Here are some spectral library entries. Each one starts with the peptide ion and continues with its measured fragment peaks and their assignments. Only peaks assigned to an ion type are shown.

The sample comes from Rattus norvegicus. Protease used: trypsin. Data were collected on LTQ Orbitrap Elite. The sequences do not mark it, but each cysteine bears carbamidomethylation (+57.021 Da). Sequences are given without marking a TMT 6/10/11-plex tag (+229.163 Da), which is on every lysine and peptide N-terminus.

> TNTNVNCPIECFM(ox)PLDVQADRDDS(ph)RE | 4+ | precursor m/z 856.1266
101.071 122 [Q immonium]
102.055 165 [E immonium]
120.081 293 [F immonium]
133.043 442 [C(cam) immonium]
230.170 666 [intact tag]
340.186 195 [int PIE]
373.184 209 [y3-H3PO4+]
488.209 155 [y4-H3PO4+]
500.216 93 [y12+++]
546.308 233 [b3+]
586.768 321 [y10-H3PO4++]
632.358 110 [a4+]
642.338 124 [b4-H2O+]
660.352 999 [b4+]
731.426 202 [a5+]
749.350 532 [y13-H3PO4++]
759.347 126 [y6-H3PO4+]
759.428 504 [b5+]
822.869 135 [y14-H3PO4++]
873.463 595 [b6+]
976.421 94 [y16-H3PO4++]
1005.497 229 [a7+]
1033.496 323 [b7+]
1172.529 114 [y10-H3PO4+]
Certainty: 99%